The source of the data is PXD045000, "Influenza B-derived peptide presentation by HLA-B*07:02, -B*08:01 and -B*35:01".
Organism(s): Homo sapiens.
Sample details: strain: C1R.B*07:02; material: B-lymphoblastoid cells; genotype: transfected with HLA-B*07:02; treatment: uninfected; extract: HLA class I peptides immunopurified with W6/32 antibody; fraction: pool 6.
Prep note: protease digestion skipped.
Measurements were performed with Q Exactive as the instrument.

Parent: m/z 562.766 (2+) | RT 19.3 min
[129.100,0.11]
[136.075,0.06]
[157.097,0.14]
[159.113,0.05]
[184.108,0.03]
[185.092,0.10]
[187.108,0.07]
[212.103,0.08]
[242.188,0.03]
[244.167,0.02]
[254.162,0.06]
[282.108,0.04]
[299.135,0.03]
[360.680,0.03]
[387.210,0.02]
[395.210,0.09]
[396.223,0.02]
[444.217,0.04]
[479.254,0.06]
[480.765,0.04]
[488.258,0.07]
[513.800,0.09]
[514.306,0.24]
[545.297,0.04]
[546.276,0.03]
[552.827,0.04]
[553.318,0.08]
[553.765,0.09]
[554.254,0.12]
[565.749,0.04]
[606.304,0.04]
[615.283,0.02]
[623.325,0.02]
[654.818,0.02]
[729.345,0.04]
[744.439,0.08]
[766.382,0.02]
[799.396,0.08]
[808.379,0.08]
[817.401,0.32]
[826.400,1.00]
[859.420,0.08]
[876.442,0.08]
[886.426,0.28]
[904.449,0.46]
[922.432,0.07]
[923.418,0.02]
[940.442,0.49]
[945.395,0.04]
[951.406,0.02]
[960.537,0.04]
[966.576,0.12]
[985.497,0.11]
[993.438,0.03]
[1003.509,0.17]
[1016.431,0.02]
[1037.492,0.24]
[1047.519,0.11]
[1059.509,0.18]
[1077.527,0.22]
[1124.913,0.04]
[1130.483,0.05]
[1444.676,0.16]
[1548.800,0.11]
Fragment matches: 157.097 -> a2, 159.113 -> int SV-CO, 184.108 -> int PN-CO, 185.092 -> b2, 187.108 -> int SV, 212.103 -> int PN, 282.108 -> b3-NH3, 299.135 -> b3, 553.765 -> parent-H2O²⁺, 554.254 -> parent-NH3²⁺, 606.304 -> b6-NH3, 623.325 -> b6, 729.345 -> y7, 799.396 -> b8-H2O, 817.401 -> b8, 826.400 -> y8, 886.426 -> b9-H2O, 922.432 -> y9-H2O, 923.418 -> y9-NH3, 940.442 -> y9, 985.497 -> b10-H2O, 1003.509 -> b10, 1037.492 -> y10
Matches:
- SPNPARGHSVC, 0.99
Modified residues: none
Elemental formula: C45H73N17O15S
Calculated mass: 1123.5193 Da
Backbone bonds with an ion: 7 of 10
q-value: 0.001
Taxon: Homo sapiens
Order not fixed by the main ion series: A5-R6, G7-H8, S9-V10